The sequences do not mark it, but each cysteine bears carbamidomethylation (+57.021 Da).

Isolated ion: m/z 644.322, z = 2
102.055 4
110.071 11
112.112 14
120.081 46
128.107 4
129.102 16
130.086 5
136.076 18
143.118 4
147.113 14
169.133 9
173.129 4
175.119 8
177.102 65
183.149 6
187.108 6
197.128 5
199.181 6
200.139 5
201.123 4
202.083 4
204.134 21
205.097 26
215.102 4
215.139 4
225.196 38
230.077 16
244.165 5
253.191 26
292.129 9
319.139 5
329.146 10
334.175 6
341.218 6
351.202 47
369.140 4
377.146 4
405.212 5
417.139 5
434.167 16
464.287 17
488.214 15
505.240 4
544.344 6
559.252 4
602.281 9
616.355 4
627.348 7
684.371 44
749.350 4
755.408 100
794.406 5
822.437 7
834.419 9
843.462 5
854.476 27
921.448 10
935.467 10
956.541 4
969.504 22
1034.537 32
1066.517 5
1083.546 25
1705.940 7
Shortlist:
1. GFNDVAGYIFGK, probability 0.99
Mods: none; Formula: C61H86N14O17; Calculated mass: 1286.6295 Da; Measured neutral mass: 1286.629 Da; Residues the ladder does not order: G1-F2
Peak assignments:
755.41,y7
177.10,a2
351.20,y3
120.08,F immonium
684.37,y6
854.48,y8
205.10,b2
1083.55,y10
969.50,y9
204.13,y2
136.08,Y immonium
464.29,y4
434.17,b4
230.08,internal ND
129.10,y1-H2O
147.11,y1
329.15,internal NDV
292.13,internal AGY
627.35,y5
187.11,y2-NH3
334.18,y3-NH3
319.14,b3
405.21,internal AGYI
130.09,y1-NH3
417.14,b4-NH3
215.10,internal DV
377.15,internal FND
202.08,internal ND-CO

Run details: Species sampled: Nicotiana benthamiana. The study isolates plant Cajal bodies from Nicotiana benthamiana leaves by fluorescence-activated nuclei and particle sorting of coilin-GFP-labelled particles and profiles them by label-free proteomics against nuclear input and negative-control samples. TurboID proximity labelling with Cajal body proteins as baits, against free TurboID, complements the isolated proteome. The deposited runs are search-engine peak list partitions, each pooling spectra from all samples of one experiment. Experimental condition: material: leaf nuclear fractions and isolated Cajal bodies; extract: fluorescence-activated sorted nuclei and particles, crosslink reversed; method: label-free, Orbitrap Exploris 480, top20 HCD; pooled peak list. The peptides come from proteins digested with trypsin. Fragment m/z values are singly charged equivalents where a charge could be assigned, and as recorded otherwise.